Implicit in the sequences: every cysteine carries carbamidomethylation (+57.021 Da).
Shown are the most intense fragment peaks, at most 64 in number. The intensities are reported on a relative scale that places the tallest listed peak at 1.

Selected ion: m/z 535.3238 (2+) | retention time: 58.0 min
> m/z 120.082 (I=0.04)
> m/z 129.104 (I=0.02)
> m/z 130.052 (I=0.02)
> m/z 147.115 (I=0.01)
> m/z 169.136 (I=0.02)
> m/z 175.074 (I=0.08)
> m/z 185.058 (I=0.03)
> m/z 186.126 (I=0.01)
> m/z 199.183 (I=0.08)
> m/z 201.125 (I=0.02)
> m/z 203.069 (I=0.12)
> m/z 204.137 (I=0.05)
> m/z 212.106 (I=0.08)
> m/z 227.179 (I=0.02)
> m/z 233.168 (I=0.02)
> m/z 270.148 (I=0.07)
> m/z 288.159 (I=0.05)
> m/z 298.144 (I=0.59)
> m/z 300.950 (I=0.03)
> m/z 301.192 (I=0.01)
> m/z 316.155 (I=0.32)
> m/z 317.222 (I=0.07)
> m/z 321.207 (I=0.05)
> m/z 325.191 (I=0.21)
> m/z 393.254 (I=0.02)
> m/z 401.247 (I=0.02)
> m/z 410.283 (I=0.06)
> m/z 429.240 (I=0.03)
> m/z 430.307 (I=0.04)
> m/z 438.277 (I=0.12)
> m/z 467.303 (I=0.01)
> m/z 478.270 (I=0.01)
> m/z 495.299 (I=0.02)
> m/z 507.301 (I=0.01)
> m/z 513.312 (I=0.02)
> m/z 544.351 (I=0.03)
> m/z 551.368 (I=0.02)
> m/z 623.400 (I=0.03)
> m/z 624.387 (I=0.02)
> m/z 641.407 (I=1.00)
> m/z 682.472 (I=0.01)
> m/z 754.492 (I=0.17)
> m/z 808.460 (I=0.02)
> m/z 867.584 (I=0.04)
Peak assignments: 147.12 -> y1 +K, 204.14 -> y2 +G, 317.22 -> y3 +L, 430.31 -> y4 +L, 544.35 -> y5 +N, 641.41 -> y6 +P, 321.21 -> y6++, 754.49 -> y7 +I, 867.58 -> y8 +L, 203.07 -> b2 +DS, 316.16 -> b3 +L, 429.24 -> b4 +I, 129.10 -> y1-H2O, 186.13 -> y2-H2O, 185.06 -> b2-H2O, 298.14 -> b3-H2O, 175.07 -> a2, 288.16 -> a3, 401.25 -> a4, 199.18 -> LI-CO internal, 201.13 -> SL internal, 212.11 -> PN internal, 227.18 -> LI internal, 325.19 -> IPN internal, 438.28 -> LIPN internal, 495.30 -> PNLLG internal
Interpretation: DSLIPNLLGK [near certain]
Calculated mass: 1068.6179 Da
Source protein: YslB family protein (RAK27_06865, A0AAW9JXZ5)
Organism: Carnobacterium maltaromaticum
Order not fixed by the main ion series: D1-S2

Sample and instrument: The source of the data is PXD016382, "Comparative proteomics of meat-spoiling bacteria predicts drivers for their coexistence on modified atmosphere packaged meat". Conditions of this sample: material: bacterial cells; medium: meat simulation medium; time: exponential growth phase. enzyme=trypsin. The measurements used Q Exactive HF-X as the mass spectrometer and HCD for fragmentation.